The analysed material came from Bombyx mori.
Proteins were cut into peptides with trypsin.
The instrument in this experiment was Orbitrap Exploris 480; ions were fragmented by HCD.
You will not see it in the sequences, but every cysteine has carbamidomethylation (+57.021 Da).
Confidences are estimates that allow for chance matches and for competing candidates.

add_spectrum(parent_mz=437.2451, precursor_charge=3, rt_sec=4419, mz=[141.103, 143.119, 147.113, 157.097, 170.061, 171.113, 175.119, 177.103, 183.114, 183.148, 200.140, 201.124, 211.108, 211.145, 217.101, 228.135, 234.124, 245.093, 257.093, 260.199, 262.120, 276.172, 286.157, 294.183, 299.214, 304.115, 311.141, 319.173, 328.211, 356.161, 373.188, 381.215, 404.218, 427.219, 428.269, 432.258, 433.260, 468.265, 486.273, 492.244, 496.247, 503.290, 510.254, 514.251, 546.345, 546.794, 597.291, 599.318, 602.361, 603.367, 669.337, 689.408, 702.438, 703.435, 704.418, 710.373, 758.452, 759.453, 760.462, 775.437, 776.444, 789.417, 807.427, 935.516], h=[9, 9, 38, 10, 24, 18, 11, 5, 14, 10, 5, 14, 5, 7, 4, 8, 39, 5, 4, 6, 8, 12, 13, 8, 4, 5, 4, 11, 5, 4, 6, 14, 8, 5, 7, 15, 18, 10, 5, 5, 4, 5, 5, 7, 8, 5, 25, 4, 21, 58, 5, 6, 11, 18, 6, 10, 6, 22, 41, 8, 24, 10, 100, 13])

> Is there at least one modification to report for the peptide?
No, there is none to report.

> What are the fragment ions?
y1 (147.113), y2 (294.183), y3 (381.215), y4 (510.254), y5 (597.291), y6 (710.373), y7 (807.427), y7++ (404.218), y8 (935.516), y8++ (468.265), b2 (228.135), y2-H2O (276.172), y4-H2O (492.244), y7-H2O (789.417), b2-NH3 (211.108), b4-NH3 (486.273), a2 (200.140), SES internal (304.115), PLSE internal (427.219), PLSES internal (514.251)

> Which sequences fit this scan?
INFKPLSESFK, 99%
Probable co-eluting peptide: LGVGLLSGR, 2+, precursor 436.27. Ions: b2 (171.113), y1 (175.119), y3 (319.173), y4 (432.258), y6 (602.361), y8 (758.452)